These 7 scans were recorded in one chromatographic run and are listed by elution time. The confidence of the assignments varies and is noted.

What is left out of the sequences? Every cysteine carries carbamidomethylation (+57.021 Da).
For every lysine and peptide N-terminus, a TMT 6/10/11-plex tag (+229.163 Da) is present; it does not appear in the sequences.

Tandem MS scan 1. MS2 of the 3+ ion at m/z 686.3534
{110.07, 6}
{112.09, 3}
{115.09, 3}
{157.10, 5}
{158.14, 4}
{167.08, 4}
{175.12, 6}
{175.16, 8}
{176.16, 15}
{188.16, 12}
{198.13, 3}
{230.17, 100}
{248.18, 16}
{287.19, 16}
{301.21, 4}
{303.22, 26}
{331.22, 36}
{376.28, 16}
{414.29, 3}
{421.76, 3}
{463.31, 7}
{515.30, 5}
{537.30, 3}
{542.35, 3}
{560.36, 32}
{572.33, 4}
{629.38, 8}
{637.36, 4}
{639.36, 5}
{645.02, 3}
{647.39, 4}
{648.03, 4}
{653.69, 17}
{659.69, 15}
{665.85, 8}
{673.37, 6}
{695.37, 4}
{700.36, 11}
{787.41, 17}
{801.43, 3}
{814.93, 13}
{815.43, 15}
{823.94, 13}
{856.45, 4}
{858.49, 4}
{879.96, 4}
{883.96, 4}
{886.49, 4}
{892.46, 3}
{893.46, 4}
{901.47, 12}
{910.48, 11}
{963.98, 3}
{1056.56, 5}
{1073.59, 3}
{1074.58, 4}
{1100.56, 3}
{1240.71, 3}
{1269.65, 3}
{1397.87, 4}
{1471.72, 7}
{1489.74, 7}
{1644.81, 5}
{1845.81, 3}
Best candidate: TPSGTNVGSSGRS[Phospho]PSK
Assignment confidence: fairly high, 95%
Annotated peaks:
{110.07, 6} <?>
{112.09, 3} <Imm-R-NH3>
{115.09, 3} <?>
{157.10, 5} <?>
{158.14, 4} <?>
{167.08, 4} <?>
{175.12, 6} <?>
{175.16, 8} <?>
{176.16, 15} <?>
{188.16, 12} <?>
{198.13, 3} <?>
{230.17, 100} <intact tag>
{248.18, 16} <?>
{287.19, 16} <?>
{301.21, 4} <?>
{303.22, 26} <a1>
{331.22, 36} <b1>
{376.28, 16} <y1>
{414.29, 3} <?>
{421.76, 3} <y6-H3PO4++>
{463.31, 7} <y2>
{515.30, 5} <b3>
{537.30, 3} <y9-H3PO4++>
{542.35, 3} <y3-H2O>
{560.36, 32} <y3>
{572.33, 4} <b4>
{629.38, 8} <y4-H3PO4>
{637.36, 4} <?>
{639.36, 5} <?>
{645.02, 3} <?>
{647.39, 4} <?>
{648.03, 4} <?>
{653.69, 17} <precursor-H3PO4+++>
{659.69, 15} <?>
{665.85, 8} <b12++>
{673.37, 6} <b5>
{695.37, 4} <?>
{700.36, 11} <b13-H3PO4++>
{787.41, 17} <b6>
{801.43, 3} <?>
{814.93, 13} <y15-H3PO4++>
{815.43, 15} <y15-H3PO4++ 13C>
{823.94, 13} <?>
{856.45, 4} <?>
{858.49, 4} <a7>
{879.96, 4} <?>
{883.96, 4} <?>
{886.49, 4} <b7>
{892.46, 3} <?>
{893.46, 4} <?>
{901.47, 12} <?>
{910.48, 11} <?>
{963.98, 3} <?>
{1056.56, 5} <?>
{1073.59, 3} <y9-H3PO4>
{1074.58, 4} <?>
{1100.56, 3} <?>
{1240.71, 3} <?>
{1269.65, 3} <?>
{1397.87, 4} <?>
{1471.72, 7} <?>
{1489.74, 7} <?>
{1644.81, 5} <?>
{1845.81, 3} <?>

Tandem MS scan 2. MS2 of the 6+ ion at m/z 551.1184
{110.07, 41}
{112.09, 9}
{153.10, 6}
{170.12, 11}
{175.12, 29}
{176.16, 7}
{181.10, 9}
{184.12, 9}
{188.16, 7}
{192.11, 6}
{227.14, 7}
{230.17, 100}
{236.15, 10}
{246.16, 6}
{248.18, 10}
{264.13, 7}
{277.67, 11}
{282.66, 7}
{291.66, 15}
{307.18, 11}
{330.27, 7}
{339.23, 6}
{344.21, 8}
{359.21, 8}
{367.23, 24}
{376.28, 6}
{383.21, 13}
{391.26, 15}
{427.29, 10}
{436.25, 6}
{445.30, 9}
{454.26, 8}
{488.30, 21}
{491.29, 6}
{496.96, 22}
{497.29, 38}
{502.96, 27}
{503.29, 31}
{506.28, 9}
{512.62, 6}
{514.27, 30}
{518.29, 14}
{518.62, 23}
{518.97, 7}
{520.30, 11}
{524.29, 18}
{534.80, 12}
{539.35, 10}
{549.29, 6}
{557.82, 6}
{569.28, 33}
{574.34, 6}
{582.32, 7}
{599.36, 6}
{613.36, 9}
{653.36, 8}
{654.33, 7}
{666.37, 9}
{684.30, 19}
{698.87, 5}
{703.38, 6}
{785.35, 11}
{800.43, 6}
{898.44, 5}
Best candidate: HSQAQSKPT[Phospho]TPEKTDLTN[Deamidated]GEHAR
Assignment confidence: fairly high, 90%
Annotated peaks:
{110.07, 41} <Imm-H>
{112.09, 9} <Imm-R-NH3>
{153.10, 6} <?>
{170.12, 11} <?>
{175.12, 29} <y1>
{176.16, 7} <?>
{181.10, 9} <?>
{184.12, 9} <b1++>
{188.16, 7} <?>
{192.11, 6} <y3++>
{227.14, 7} <?>
{230.17, 100} <intact tag>
{236.15, 10} <?>
{246.16, 6} <y2>
{248.18, 10} <?>
{264.13, 7} <?>
{277.67, 11} <?>
{282.66, 7} <b3-H2O++>
{291.66, 15} <b3++>
{307.18, 11} <?>
{330.27, 7} <?>
{339.23, 6} <a1>
{344.21, 8} <?>
{359.21, 8} <?>
{367.23, 24} <b1>
{376.28, 6} <?>
{383.21, 13} <y3>
{391.26, 15} <?>
{427.29, 10} <?>
{436.25, 6} <b2-H2O>
{445.30, 9} <?>
{454.26, 8} <b2>
{488.30, 21} <?>
{491.29, 6} <?>
{496.96, 22} <?>
{497.29, 38} <?>
{502.96, 27} <?>
{503.29, 31} <?>
{506.28, 9} <?>
{512.62, 6} <?>
{514.27, 30} <?>
{518.29, 14} <?>
{518.62, 23} <?>
{518.97, 7} <?>
{520.30, 11} <?>
{524.29, 18} <?>
{534.80, 12} <?>
{539.35, 10} <?>
{549.29, 6} <?>
{557.82, 6} <?>
{569.28, 33} <y5>
{574.34, 6} <int(KTD)>
{582.32, 7} <b3>
{599.36, 6} <?>
{613.36, 9} <b7++>
{653.36, 8} <b4>
{654.33, 7} <?>
{666.37, 9} <?>
{684.30, 19} <y6>
{698.87, 5} <?>
{703.38, 6} <int(EKTD)>
{785.35, 11} <y7>
{800.43, 6} <int(PEKTD)>
{898.44, 5} <y8>

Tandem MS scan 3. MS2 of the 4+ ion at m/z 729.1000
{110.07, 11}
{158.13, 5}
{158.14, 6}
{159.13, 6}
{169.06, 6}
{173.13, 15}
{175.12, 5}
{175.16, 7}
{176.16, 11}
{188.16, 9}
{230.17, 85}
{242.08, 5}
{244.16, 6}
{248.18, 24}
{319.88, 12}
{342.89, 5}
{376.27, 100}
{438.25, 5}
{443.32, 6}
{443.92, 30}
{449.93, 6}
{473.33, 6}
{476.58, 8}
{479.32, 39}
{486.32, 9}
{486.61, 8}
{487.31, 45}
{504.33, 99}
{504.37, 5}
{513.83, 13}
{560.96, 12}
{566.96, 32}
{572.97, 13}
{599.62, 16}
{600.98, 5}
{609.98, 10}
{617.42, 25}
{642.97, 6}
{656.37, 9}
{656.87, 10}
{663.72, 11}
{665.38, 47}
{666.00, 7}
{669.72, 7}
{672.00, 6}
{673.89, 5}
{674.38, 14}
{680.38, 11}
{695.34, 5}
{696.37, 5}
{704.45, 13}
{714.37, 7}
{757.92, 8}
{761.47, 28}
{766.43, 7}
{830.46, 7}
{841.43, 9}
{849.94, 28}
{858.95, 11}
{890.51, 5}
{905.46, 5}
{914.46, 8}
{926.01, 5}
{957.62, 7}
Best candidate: VRKN[Deamidated]SSTDQGS[Phospho]DEEGS[Phospho]LQK
Assignment confidence: medium, 75%
Annotated peaks:
{110.07, 11} <?>
{158.13, 5} <?>
{158.14, 6} <?>
{159.13, 6} <?>
{169.06, 6} <?>
{173.13, 15} <?>
{175.12, 5} <?>
{175.16, 7} <?>
{176.16, 11} <?>
{188.16, 9} <?>
{230.17, 85} <intact tag>
{242.08, 5} <?>
{244.16, 6} <y2-NH3++>
{248.18, 24} <?>
{319.88, 12} <b4+++>
{342.89, 5} <?>
{376.27, 100} <y1>
{438.25, 5} <?>
{443.32, 6} <?>
{443.92, 30} <?>
{449.93, 6} <b8+++>
{473.33, 6} <?>
{476.58, 8} <?>
{479.32, 39} <b4++>
{486.32, 9} <y2-H2O>
{486.61, 8} <?>
{487.31, 45} <y2-NH3>
{504.33, 99} <y2>
{504.37, 5} <?>
{513.83, 13} <b5-H2O++>
{560.96, 12} <?>
{566.96, 32} <?>
{572.97, 13} <?>
{599.62, 16} <?>
{600.98, 5} <?>
{609.98, 10} <?>
{617.42, 25} <y3>
{642.97, 6} <?>
{656.37, 9} <?>
{656.87, 10} <?>
{663.72, 11} <?>
{665.38, 47} <b8-H2O++>
{666.00, 7} <?>
{669.72, 7} <?>
{672.00, 6} <?>
{673.89, 5} <?>
{674.38, 14} <b8++>
{680.38, 11} <?>
{695.34, 5} <?>
{696.37, 5} <?>
{704.45, 13} <?>
{714.37, 7} <?>
{757.92, 8} <b10-H2O++>
{761.47, 28} <?>
{766.43, 7} <?>
{830.46, 7} <?>
{841.43, 9} <?>
{849.94, 28} <?>
{858.95, 11} <b12-H3PO4++>
{890.51, 5} <?>
{905.46, 5} <?>
{914.46, 8} <?>
{926.01, 5} <?>
{957.62, 7} <b4>

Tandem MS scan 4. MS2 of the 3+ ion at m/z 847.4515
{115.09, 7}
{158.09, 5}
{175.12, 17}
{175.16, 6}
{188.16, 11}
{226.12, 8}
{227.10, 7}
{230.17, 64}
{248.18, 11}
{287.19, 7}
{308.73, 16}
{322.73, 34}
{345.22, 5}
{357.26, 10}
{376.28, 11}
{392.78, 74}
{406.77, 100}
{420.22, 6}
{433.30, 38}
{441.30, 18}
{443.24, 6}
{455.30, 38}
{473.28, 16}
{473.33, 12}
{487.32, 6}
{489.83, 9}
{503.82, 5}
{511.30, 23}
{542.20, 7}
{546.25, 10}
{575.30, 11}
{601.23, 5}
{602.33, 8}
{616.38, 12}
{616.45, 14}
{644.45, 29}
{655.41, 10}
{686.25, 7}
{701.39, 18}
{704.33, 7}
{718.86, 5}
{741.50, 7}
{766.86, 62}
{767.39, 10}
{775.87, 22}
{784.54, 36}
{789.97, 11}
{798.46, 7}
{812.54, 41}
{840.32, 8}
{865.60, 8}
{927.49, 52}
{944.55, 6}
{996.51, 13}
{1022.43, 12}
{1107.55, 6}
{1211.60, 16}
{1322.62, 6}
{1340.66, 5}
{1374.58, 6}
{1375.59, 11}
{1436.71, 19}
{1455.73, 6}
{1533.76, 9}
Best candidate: GKPAPPPQSQS[Phospho]PEVEQLGR
Assignment confidence: high, 98%
Annotated peaks:
{115.09, 7} <?>
{158.09, 5} <y1-NH3>
{175.12, 17} <y1>
{175.16, 6} <?>
{188.16, 11} <?>
{226.12, 8} <int(PQ)>
{227.10, 7} <int(PE)>
{230.17, 64} <intact tag>
{248.18, 11} <?>
{287.19, 7} <b1>
{308.73, 16} <?>
{322.73, 34} <b2++>
{345.22, 5} <y3>
{357.26, 10} <?>
{376.28, 11} <?>
{392.78, 74} <?>
{406.77, 100} <b4++>
{420.22, 6} <int(PPPQ)>
{433.30, 38} <?>
{441.30, 18} <?>
{443.24, 6} <?>
{455.30, 38} <b5++>
{473.28, 16} <y4>
{473.33, 12} <?>
{487.32, 6} <?>
{489.83, 9} <?>
{503.82, 5} <b6++>
{511.30, 23} <?>
{542.20, 7} <?>
{546.25, 10} <?>
{575.30, 11} <?>
{601.23, 5} <?>
{602.33, 8} <y5>
{616.38, 12} <b8++>
{616.45, 14} <a2>
{644.45, 29} <b2>
{655.41, 10} <?>
{686.25, 7} <?>
{701.39, 18} <y6>
{704.33, 7} <?>
{718.86, 5} <y13-H3PO4++>
{741.50, 7} <b3>
{766.86, 62} <?>
{767.39, 10} <y14-H3PO4++>
{775.87, 22} <?>
{784.54, 36} <a4>
{789.97, 11} <?>
{798.46, 7} <?>
{812.54, 41} <b4>
{840.32, 8} <?>
{865.60, 8} <?>
{927.49, 52} <y8>
{944.55, 6} <?>
{996.51, 13} <y9-H3PO4>
{1022.43, 12} <?>
{1107.55, 6} <?>
{1211.60, 16} <y11-H3PO4>
{1322.62, 6} <?>
{1340.66, 5} <?>
{1374.58, 6} <?>
{1375.59, 11} <?>
{1436.71, 19} <y13-H3PO4>
{1455.73, 6} <?>
{1533.76, 9} <y14-H3PO4>

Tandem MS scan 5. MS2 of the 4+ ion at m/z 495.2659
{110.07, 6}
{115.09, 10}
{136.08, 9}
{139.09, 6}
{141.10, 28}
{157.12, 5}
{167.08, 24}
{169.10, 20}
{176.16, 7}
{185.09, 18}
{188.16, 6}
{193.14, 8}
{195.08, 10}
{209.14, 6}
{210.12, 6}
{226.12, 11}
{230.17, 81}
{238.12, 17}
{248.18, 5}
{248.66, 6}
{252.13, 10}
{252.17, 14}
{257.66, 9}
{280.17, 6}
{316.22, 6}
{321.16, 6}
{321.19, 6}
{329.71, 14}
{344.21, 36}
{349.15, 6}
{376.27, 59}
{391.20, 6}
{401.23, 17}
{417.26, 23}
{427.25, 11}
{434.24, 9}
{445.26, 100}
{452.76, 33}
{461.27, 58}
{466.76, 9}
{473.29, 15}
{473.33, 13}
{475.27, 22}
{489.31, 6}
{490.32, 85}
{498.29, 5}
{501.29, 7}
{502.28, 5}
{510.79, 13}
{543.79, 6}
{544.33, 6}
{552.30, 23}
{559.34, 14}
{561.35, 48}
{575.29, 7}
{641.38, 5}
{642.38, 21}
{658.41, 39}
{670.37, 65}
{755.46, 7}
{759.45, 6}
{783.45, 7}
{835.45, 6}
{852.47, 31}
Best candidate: NTPQLS[Phospho]PATTPANK
Assignment confidence: high, 99%
Annotated peaks:
{110.07, 6} <?>
{115.09, 10} <?>
{136.08, 9} <?>
{139.09, 6} <?>
{141.10, 28} <int(PA-CO)>
{157.12, 5} <?>
{167.08, 24} <?>
{169.10, 20} <int(PA)>
{176.16, 7} <?>
{185.09, 18} <?>
{188.16, 6} <?>
{193.14, 8} <?>
{195.08, 10} <?>
{209.14, 6} <?>
{210.12, 6} <?>
{226.12, 11} <int(PQ)>
{230.17, 81} <intact tag>
{238.12, 17} <?>
{248.18, 5} <?>
{248.66, 6} <?>
{252.13, 10} <?>
{252.17, 14} <?>
{257.66, 9} <?>
{280.17, 6} <?>
{316.22, 6} <a1>
{321.16, 6} <?>
{321.19, 6} <y4-NH3++>
{329.71, 14} <y4++>
{344.21, 36} <b1>
{349.15, 6} <?>
{376.27, 59} <y1>
{391.20, 6} <?>
{401.23, 17} <?>
{417.26, 23} <a2>
{427.25, 11} <b2-H2O>
{434.24, 9} <?>
{445.26, 100} <b2>
{452.76, 33} <?>
{461.27, 58} <?>
{466.76, 9} <?>
{473.29, 15} <y2-NH3>
{473.33, 13} <?>
{475.27, 22} <?>
{489.31, 6} <?>
{490.32, 85} <y2>
{498.29, 5} <?>
{501.29, 7} <?>
{502.28, 5} <?>
{510.79, 13} <?>
{543.79, 6} <?>
{544.33, 6} <y3-NH3>
{552.30, 23} <?>
{559.34, 14} <?>
{561.35, 48} <y3>
{575.29, 7} <?>
{641.38, 5} <y4-NH3>
{642.38, 21} <a4>
{658.41, 39} <y4>
{670.37, 65} <b4>
{755.46, 7} <a5>
{759.45, 6} <y5>
{783.45, 7} <b5>
{835.45, 6} <?>
{852.47, 31} <b6-H3PO4>

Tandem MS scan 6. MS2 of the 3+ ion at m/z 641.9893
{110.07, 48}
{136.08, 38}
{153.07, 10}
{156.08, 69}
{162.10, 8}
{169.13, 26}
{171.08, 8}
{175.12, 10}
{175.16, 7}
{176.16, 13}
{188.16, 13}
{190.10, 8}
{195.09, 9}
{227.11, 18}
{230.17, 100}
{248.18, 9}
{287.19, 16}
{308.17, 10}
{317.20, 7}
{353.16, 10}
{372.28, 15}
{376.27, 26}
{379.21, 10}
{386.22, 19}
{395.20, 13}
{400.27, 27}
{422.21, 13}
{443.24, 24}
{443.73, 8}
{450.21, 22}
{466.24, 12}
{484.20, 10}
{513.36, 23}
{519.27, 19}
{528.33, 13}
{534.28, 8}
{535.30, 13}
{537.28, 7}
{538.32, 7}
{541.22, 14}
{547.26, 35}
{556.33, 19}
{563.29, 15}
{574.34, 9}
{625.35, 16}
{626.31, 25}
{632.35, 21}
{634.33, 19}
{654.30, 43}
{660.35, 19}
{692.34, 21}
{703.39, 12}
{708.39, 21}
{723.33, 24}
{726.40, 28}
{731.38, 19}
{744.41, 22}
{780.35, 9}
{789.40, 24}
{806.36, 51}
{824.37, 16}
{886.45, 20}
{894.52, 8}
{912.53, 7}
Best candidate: SS[Phospho]GLSTPVPPSAGHLAH
Assignment confidence: high, 98%
Annotated peaks:
{110.07, 48} <Imm-H>
{136.08, 38} <?>
{153.07, 10} <?>
{156.08, 69} <y1>
{162.10, 8} <?>
{169.13, 26} <?>
{171.08, 8} <?>
{175.12, 10} <?>
{175.16, 7} <?>
{176.16, 13} <?>
{188.16, 13} <?>
{190.10, 8} <?>
{195.09, 9} <?>
{227.11, 18} <y2>
{230.17, 100} <intact tag>
{248.18, 9} <?>
{287.19, 16} <?>
{308.17, 10} <int(GHL)>
{317.20, 7} <b1>
{353.16, 10} <int(SAGH)>
{372.28, 15} <?>
{376.27, 26} <?>
{379.21, 10} <int(AGHL)>
{386.22, 19} <b2-H3PO4>
{395.20, 13} <y8++>
{400.27, 27} <?>
{422.21, 13} <?>
{443.24, 24} <b3-H3PO4>
{443.73, 8} <y9++>
{450.21, 22} <int(PSAGH)>
{466.24, 12} <?>
{484.20, 10} <b2>
{513.36, 23} <?>
{519.27, 19} <?>
{528.33, 13} <?>
{534.28, 8} <y5>
{535.30, 13} <?>
{537.28, 7} <?>
{538.32, 7} <?>
{541.22, 14} <b3>
{547.26, 35} <int(PPSAGH)>
{556.33, 19} <b4-H3PO4>
{563.29, 15} <int(PSAGHL)>
{574.34, 9} <?>
{625.35, 16} <?>
{626.31, 25} <a4>
{632.35, 21} <?>
{634.33, 19} <?>
{654.30, 43} <b4>
{660.35, 19} <?>
{692.34, 21} <y7>
{703.39, 12} <?>
{708.39, 21} <?>
{723.33, 24} <b5-H2O>
{726.40, 28} <?>
{731.38, 19} <?>
{744.41, 22} <b6-H3PO4>
{780.35, 9} <?>
{789.40, 24} <y8>
{806.36, 51} <?>
{824.37, 16} <b6-H2O>
{886.45, 20} <y9>
{894.52, 8} <?>
{912.53, 7} <?>

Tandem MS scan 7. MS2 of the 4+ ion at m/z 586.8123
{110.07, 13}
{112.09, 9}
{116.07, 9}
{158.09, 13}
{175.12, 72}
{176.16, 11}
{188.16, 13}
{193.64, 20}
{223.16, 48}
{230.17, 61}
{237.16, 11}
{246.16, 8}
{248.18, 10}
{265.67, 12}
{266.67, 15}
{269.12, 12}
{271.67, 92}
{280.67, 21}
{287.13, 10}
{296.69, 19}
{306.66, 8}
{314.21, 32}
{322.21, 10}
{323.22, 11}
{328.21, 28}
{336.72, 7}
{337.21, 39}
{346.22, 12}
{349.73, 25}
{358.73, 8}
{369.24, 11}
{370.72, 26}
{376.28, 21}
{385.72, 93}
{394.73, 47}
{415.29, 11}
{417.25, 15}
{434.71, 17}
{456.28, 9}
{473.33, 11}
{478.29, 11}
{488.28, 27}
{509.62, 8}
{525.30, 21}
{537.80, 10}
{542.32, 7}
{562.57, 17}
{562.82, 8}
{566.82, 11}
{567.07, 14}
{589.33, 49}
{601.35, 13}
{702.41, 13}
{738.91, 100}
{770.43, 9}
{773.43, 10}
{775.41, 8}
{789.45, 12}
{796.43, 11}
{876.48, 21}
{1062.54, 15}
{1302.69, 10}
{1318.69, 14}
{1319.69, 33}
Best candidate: RSS[Phospho]LN[Deamidated]GKGESSLTALER
Assignment confidence: fairly high, 90%
Annotated peaks:
{110.07, 13} <?>
{112.09, 9} <Imm-R-NH3>
{116.07, 9} <?>
{158.09, 13} <y1-NH3>
{175.12, 72} <y1>
{176.16, 11} <?>
{188.16, 13} <?>
{193.64, 20} <b1++>
{223.16, 48} <?>
{230.17, 61} <intact tag>
{237.16, 11} <b2++>
{246.16, 8} <?>
{248.18, 10} <?>
{265.67, 12} <?>
{266.67, 15} <?>
{269.12, 12} <?>
{271.67, 92} <b3-H3PO4++>
{280.67, 21} <?>
{287.13, 10} <y2-NH3>
{296.69, 19} <?>
{306.66, 8} <?>
{314.21, 32} <?>
{322.21, 10} <?>
{323.22, 11} <?>
{328.21, 28} <b4-H3PO4++>
{336.72, 7} <?>
{337.21, 39} <?>
{346.22, 12} <?>
{349.73, 25} <?>
{358.73, 8} <?>
{369.24, 11} <?>
{370.72, 26} <?>
{376.28, 21} <?>
{385.72, 93} <b5-H3PO4++>
{394.73, 47} <?>
{415.29, 11} <int(GK)>
{417.25, 15} <y3>
{434.71, 17} <b5++>
{456.28, 9} <b2-NH3>
{473.33, 11} <?>
{478.29, 11} <?>
{488.28, 27} <y4>
{509.62, 8} <?>
{525.30, 21} <?>
{537.80, 10} <?>
{542.32, 7} <b3-H3PO4>
{562.57, 17} <?>
{562.82, 8} <?>
{566.82, 11} <?>
{567.07, 14} <?>
{589.33, 49} <y5>
{601.35, 13} <int(GKGE)>
{702.41, 13} <y6>
{738.91, 100} <y12++>
{770.43, 9} <b5-H3PO4>
{773.43, 10} <?>
{775.41, 8} <?>
{789.45, 12} <y7>
{796.43, 11} <y13++>
{876.48, 21} <y8>
{1062.54, 15} <y10>
{1302.69, 10} <?>
{1318.69, 14} <?>
{1319.69, 33} <?>

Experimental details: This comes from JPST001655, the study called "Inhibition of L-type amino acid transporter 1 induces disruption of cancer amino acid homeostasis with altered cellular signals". The specimen is from Homo sapiens. Experimental condition: material: biliary tract cancer cells; strain: KKU-100; time: 30 min; extract: Fe(III)-IMAC phosphopeptide enrichment. Proteins were digested with trypsin. Instrument | Q Exactive.